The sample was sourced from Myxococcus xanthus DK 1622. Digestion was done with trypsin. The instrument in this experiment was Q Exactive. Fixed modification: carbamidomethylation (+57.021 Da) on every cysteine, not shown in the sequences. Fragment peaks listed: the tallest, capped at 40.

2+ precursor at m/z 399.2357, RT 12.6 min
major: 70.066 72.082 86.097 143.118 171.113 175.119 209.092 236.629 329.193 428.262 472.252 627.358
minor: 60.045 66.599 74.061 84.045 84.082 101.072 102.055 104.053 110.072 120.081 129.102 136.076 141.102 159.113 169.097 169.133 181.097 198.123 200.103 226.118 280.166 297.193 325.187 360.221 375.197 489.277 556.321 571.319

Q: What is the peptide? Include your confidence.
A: {"AVAQVGPR": "99%"}

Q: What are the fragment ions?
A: {"immonium P": 70.066, "immonium V": 72.082, "immonium Q-NH3": 84.045, "immonium Q": 101.072, "a2": 143.118, "b2": 171.113, "y1": 175.119, "internal AQ": 200.103, "y3": 329.193, "y4": 428.262, "y5": 556.321, "y6": 627.358}

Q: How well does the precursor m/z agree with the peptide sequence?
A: The deviation from the calculated m/z of 399.2350 is +1.6 ppm.

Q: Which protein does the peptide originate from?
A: Chemotaxis protein CheW (MXAN_6963, Q1CWZ5), residues 119 to 126.

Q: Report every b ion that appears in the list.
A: b2.

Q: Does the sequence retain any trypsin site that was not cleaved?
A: There are none.